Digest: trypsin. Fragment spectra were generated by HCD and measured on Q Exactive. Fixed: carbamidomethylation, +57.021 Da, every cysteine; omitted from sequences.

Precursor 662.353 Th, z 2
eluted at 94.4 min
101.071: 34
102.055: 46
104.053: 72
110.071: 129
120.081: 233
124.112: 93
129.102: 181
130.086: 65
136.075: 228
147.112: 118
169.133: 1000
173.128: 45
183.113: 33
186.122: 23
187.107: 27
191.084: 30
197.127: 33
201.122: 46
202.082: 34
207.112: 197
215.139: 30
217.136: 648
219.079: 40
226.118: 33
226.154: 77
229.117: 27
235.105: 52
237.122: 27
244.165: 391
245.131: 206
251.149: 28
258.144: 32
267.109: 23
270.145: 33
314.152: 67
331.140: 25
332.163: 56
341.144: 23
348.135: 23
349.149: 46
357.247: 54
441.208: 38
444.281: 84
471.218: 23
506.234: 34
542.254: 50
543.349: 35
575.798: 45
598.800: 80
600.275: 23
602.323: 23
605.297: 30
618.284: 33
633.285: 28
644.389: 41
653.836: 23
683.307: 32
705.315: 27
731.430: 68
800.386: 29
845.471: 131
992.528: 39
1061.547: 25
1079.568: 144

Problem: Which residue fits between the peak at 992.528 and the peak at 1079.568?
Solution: Difference 87.040, in line with serine (S) (residue mass 87.032).

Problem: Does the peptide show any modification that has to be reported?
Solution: No reportable modification.

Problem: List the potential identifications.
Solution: LMSFNSTVSLPK
Confidence: 99%

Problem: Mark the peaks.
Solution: 104.053 M immonium, 120.081 F immonium, 129.102 y1-H2O, 130.086 y1-NH3, 147.112 y1, 173.128 TV-CO internal, 183.113 TV-H2O internal, 187.107 VS internal, 191.084 MS-CO internal, 201.122 TV internal, 202.082 NS internal, 207.112 SF-CO internal, 217.136 a2, 219.079 MS internal, 226.154 y2-H2O, 235.105 SF internal, 244.165 y2, 245.131 b2, 314.152 b3-H2O, 331.140 SFN-H2O internal, 332.163 b3, 349.149 SFN internal, 357.247 y3, 444.281 y4, 543.349 y5, 644.389 y6, 653.836 precursor-NH3 2+, 731.430 y7, 845.471 y8, 992.528 y9, 1079.568 y10

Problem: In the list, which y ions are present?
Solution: y1, y2, y3, y4, y5, y6, y7, y8, y9 and y10.

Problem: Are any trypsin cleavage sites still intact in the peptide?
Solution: None present.

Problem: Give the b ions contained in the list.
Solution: b2 and b3.

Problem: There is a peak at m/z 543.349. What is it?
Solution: Ion y5 is the peak at m/z 543.349: the last 5 residues (VSLPK), charge 1+.